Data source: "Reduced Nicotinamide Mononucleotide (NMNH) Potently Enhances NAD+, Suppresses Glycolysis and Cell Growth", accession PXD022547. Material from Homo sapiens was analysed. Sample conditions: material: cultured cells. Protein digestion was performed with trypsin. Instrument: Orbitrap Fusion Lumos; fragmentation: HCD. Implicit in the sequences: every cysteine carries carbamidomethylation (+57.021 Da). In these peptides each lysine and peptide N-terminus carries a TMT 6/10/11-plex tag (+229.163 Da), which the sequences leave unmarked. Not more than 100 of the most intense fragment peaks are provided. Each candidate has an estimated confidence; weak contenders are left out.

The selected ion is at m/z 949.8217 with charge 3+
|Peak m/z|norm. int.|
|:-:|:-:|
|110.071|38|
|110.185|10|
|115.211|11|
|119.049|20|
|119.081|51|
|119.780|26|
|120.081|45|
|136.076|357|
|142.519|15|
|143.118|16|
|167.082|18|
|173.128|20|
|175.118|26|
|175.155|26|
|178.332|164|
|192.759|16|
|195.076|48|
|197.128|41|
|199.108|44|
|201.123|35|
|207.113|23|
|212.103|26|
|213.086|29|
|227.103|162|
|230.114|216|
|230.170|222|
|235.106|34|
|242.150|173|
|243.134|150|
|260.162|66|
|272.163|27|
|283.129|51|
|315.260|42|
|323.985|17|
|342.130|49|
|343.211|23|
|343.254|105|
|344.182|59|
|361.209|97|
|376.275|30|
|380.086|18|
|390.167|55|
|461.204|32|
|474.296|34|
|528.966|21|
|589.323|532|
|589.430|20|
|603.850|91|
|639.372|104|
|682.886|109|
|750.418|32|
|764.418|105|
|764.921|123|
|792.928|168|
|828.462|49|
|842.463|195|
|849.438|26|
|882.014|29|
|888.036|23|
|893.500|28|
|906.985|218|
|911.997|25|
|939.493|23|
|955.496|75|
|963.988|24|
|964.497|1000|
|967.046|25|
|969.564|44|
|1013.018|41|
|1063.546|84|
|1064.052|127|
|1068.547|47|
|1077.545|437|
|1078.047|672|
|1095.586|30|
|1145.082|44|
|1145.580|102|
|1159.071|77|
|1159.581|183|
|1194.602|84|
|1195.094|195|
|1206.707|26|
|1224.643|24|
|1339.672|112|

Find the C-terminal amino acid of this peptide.
L/I, that is, leucine or isoleucine.

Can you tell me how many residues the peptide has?
Peptide length = 21 residues.

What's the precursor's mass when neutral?
A neutral mass of 2846.443 Da follows from (m/z − 1.00728) × 3.

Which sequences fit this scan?
IMDPYKASYGVEDPEYAVTQL
Est. probability: 99%

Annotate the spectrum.
260.16 is y2, 361.21 is y3, 343.25 is b1, 474.30 is b2, 589.32 is b3, 849.44 is b5, 1206.71 is b6, 603.85 is b6^2+, 639.37 is b7^2+, 682.89 is b8^2+, 764.42 is b9^2+, 792.93 is b10^2+, 842.46 is b11^2+, 906.99 is b12^2+, 964.50 is b13^2+, 1013.02 is b14^2+, 1077.55 is b15^2+, 1159.07 is b16^2+, 1194.60 is b17^2+, 242.15 is y2-18, 243.13 is y2-17, 344.18 is y3-17, 955.50 is b13-18^2+, 1068.55 is b15-18^2+, 315.26 is a1, 173.13 is internal VT-28, 199.11 is internal PE-28, 201.12 is internal VT, 207.11 is internal YA-28, 212.10 is internal TQ-18, 213.09 is internal DP, 227.10 is internal PE, 230.11 is internal TQ, 235.11 is internal YA, 272.16 is internal AVT, 342.13 is internal EDP, 390.17 is internal PEY, 461.20 is internal PEYA, 136.08 is imm Y, 230.17 is tag ion, 764.92 is b9^2+ iso1, 1078.05 is b15^2+ iso1, 1159.58 is b16^2+ iso1, 1195.09 is b17^2+ iso1

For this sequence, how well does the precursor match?
Calculated m/z: 949.8224; error: -0.7 ppm.

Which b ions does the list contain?
b1, b2, b3, b5, b6, b7, b8, b9, b10, b11, b12, b13, b14, b15, b16 and b17.